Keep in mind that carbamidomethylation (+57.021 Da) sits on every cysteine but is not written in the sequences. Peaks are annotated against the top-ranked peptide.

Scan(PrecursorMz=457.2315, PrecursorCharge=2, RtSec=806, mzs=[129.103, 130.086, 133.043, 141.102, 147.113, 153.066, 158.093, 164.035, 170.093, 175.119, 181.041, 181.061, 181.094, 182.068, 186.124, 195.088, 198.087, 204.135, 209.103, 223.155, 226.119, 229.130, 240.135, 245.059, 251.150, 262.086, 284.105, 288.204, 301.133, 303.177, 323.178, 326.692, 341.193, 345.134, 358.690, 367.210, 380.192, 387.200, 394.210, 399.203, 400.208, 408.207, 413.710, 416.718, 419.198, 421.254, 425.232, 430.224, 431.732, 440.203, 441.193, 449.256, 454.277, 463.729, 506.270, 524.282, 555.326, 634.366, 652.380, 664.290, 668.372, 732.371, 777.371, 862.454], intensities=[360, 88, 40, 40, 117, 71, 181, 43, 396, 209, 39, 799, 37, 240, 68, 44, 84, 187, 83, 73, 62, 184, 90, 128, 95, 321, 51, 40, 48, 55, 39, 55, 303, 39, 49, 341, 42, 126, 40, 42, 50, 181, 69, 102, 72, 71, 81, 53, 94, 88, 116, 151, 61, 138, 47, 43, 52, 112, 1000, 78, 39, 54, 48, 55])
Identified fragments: 129.103 y1-H2O | 130.086 y1-NH3 | 147.113 y1 | 186.124 y2-H2O | 198.087 b2-CH4SO | 204.135 y2 | 245.059 b2-NH3 | 262.086 b2 | 326.692 y6²⁺ | 341.193 y3 | 400.208 y7²⁺ | 425.232 precursor-CH4SO²⁺ | 454.277 y4 | 506.270 internal PTIHG | 555.326 y5 | 634.366 y6-H2O | 652.380 y6
Assignment: NM(ox)PTIHGK (confidence 99%)
Modified residues: oxidation on M2; Precursor mass error: -0.3 ppm; Explained intensity: 38%; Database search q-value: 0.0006; Protein match: Vitellogenin domain-containing protein (apobb.1, A0A8C4GX89); Precursor neutral mass: 912.448 Da; Stretches of unproven order: none

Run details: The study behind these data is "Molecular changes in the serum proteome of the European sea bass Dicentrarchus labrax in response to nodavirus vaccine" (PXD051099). The sample under study is from Dicentrarchus labrax. Sample details: material: blood serum. Proteolytic enzyme: trypsin. What were the spectra measured on? Orbitrap Exploris 480.